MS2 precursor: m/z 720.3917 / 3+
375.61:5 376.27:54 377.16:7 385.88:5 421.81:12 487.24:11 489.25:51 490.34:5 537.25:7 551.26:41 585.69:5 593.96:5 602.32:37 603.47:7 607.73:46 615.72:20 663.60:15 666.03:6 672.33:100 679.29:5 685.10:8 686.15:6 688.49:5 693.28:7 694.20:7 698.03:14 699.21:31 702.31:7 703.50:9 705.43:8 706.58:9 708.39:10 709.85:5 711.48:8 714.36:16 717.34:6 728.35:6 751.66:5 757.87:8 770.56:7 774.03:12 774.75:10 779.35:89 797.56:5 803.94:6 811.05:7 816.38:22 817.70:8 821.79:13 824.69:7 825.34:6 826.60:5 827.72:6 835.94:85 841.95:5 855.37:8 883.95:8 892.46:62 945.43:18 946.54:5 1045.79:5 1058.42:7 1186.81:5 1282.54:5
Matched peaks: 376.27 y(1) +K(tmt) | 489.25 y(2) +L | 602.32 y(3) +L | 717.34 y(4) +D | 816.38 y(5) +V | 945.43 y(6) +E | 593.96 y(8)(2+) +QL | 728.35 b(4) | 421.81 b(5)(2+) +N | 487.24 b(6)(2+) +M | 551.26 b(7)(2+) +Q | 607.73 b(8)(2+) +L | 672.33 b(9)(2+) +E | 779.35 b(11)(2+) +VD | 835.94 b(12)(2+) +L | 892.46 b(13)(2+) +L | 825.34 b(5)-NH3 | 714.36 p-H2O(3+) | 377.16 y(1) M+1 | 490.34 y(2) M+1 | 603.47 y(3) M+1 | 946.54 y(6) M+1
Putative peptide: (tmt)-ETMHNMQLEVDLLK(tmt)
Confidence: 0.99
Modified residues: a TMT 6/10/11-plex tag on the N-terminus and a TMT 6/10/11-plex tag on K14
Molecular formula: C88[13C]8H161N21[15N]2O28S2
Monoisotopic mass: 2158.1532 Da
Mass error: +0.0 ppm
Bond coverage: 10 of 13
Protein: Neuron navigator 1 (Nav1, Q8CH77)
Organism: Mus musculus
Precursor neutral mass: 2158.153 Da

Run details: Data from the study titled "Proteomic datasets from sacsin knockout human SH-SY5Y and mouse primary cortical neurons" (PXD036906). Material from Mus musculus was analysed. Digestion enzyme: trypsin. Precursor fragmentation: CID. Low-resolution MS/MS; allow 0.5 m/z on fragment masses.